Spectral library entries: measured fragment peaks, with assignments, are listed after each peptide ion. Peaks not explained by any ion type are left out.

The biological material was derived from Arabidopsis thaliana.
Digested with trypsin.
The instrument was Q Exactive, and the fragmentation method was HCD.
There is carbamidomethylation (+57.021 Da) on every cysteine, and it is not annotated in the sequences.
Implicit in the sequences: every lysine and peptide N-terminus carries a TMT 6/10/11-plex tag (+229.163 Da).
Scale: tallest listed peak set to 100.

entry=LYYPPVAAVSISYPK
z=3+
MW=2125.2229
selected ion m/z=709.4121
- 136.0750 ... 14 "imm. Y"
- 169.1323 ... 6 "int(PV-CO)"
- 173.1281 ... 6 "int(SI-CO)"
- 197.1270 ... 6 "int(PV)"
- 201.1220 ... 4 "int(SI)"
- 230.1689 ... 28 "intact tag"
- 294.1798 ... 5 "int(PPV)"
- 343.2530 ... 5 "b1"
- 365.2161 ... 10 "int(PPVA)"
- 376.2738 ... 24 "y1"
- 473.3262 ... 100 "y2"
- 506.3148 ... 16 "b2"
- 636.3893 ... 15 "y3"
- 641.3834 ... 5 "a3"
- 669.3779 ... 89 "b3"
- 723.4192 ... 24 "y4"
- 766.4329 ... 4 "b4"
- 836.5039 ... 5 "y5"
- 923.5341 ... 9 "y6"
- 962.5511 ... 15 "b6"
- 1033.5885 ... 12 "b7"
- 1104.6282 ... 9 "b8"
Est. probability: 99%

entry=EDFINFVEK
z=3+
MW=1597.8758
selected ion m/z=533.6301
- 120.0801 ... 100 "imm. F"
- 230.1691 ... 19 "intact tag"
- 234.1240 ... 5 "int(NF-CO)"
- 244.1563 ... 7 "y2-H2O 2+"
- 262.1175 ... 3 "int(NF)"
- 359.2130 ... 5 "b1"
- 376.2742 ... 39 "y1"
- 474.2387 ... 44 "b2"
- 487.3075 ... 11 "y2-H2O"
- 505.3152 ... 67 "y2"
- 593.3126 ... 7 "a3"
- 604.3889 ... 17 "y3"
- 621.3076 ... 55 "b3"
- 706.3948 ... 4 "a4"
- 734.3924 ... 18 "b4"
- 751.4503 ... 5 "y4"
- 820.4364 ... 5 "a5"
- 848.4333 ... 25 "b5"
Est. probability: 99%